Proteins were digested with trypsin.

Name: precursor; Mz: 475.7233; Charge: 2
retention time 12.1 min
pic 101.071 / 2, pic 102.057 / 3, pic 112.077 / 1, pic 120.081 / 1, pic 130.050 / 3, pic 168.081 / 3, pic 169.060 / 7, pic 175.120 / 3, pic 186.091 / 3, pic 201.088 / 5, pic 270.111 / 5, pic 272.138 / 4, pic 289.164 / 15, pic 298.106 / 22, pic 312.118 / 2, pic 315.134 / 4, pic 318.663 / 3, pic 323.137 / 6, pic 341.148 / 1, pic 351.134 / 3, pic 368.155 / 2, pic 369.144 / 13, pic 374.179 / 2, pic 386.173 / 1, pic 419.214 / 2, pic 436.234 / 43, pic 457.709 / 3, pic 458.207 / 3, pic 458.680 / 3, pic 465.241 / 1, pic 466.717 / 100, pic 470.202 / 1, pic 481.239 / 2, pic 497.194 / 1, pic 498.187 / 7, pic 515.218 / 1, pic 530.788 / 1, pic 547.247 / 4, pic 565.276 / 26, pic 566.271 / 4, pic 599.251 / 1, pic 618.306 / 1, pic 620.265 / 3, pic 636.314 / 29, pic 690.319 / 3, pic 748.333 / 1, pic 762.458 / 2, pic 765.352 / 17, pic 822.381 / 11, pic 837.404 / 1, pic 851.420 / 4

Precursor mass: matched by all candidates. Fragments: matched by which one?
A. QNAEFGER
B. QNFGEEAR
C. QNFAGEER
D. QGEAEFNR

D, which is QGEAEFNR.

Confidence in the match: 99%
Fragment ions: 101.071 = a1; 102.057 = E immonium; 120.081 = F immonium; 168.081 = b2-H2O; 169.060 = b2-NH3; 175.120 = y1; 186.091 = b2; 201.088 = internal EA; 272.138 = y2-NH3; 289.164 = y2; 298.106 = b3-NH3; 315.134 = b3; 318.663 = y5++; 368.155 = b4-H2O; 369.144 = b4-NH3; 374.179 = y6-H2O++; 386.173 = b4; 419.214 = y3-NH3; 436.234 = y3; 466.717 = p-H2O++; 497.194 = b5-H2O; 498.187 = b5-NH3; 515.218 = b5; 565.276 = y4; 618.306 = y5-H2O; 636.314 = y5; 748.333 = y6-NH3; 765.352 = y6; 822.381 = y7